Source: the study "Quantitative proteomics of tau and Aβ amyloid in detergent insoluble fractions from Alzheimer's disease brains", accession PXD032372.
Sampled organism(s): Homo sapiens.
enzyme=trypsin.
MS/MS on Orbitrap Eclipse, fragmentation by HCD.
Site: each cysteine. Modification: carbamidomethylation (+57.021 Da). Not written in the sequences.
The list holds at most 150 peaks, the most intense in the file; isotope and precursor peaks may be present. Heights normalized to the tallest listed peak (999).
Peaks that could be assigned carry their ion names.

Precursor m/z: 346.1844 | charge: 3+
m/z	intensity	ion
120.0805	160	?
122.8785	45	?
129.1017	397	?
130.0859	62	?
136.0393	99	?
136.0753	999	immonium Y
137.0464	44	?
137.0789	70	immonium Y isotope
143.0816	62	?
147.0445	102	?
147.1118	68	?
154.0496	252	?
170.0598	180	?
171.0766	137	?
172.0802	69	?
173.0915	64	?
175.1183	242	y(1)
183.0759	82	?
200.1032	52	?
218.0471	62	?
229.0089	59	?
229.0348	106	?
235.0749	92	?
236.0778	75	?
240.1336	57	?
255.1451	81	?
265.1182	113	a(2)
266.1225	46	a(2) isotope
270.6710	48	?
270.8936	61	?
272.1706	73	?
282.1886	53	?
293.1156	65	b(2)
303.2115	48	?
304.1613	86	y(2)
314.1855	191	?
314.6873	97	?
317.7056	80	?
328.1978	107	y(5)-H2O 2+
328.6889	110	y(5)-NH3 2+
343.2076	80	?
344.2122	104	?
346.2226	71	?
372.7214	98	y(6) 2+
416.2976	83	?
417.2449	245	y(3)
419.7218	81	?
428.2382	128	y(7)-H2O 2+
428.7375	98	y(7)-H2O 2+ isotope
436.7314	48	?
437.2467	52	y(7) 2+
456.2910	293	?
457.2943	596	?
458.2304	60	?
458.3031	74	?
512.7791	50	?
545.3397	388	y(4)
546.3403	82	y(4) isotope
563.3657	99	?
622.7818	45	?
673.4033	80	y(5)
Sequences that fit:
#1 YEAQKLER (confident)
PTMs: none
Monoisotopic mass: 1035.5349 Da
Precursor error: -3.4 ppm
Protein's organism: Homo sapiens
Measured neutral mass: 1035.531 Da
Order not fixed by the main ion series: none